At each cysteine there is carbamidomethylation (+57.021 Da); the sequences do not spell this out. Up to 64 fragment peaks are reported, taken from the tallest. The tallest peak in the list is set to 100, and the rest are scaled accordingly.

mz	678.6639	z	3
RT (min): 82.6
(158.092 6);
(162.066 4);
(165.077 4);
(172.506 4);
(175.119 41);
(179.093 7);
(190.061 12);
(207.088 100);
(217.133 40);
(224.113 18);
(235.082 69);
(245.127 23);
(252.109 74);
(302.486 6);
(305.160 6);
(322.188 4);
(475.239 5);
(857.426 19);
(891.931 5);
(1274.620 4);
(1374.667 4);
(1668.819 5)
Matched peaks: y1 at 175.119, y2 at 322.188, y6 at 857.426, y13²⁺ at 891.931, b2 at 252.109, b10 at 1274.620, y1-NH3 at 158.092, y2-NH3 at 305.160, y10-NH3 at 1374.667, y12-NH3 at 1668.819, b2-NH3 at 235.082, a2 at 224.113, int PF-CO at 217.133, int PF at 245.127
Peptide matches:
- HNPFFTNYRPQFYFR, 0.90
PTMs: none
Precursor mass error: +0.1 ppm
Intensity explained: 69%
Protein match: Elongation factor Tu (tuf, A0A147F023)
Location: 323-337
Measured neutral mass: 2032.970 Da
Order not shown by the fragments: H1-N2, P3-R9, Q11-Y13

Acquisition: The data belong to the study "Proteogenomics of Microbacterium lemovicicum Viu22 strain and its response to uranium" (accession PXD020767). The sample under study is from Microbacterium sp. LEw-1055. Sample details: strain: Viu22. Digest: trypsin. Measurements were performed with Q Exactive HF as the instrument.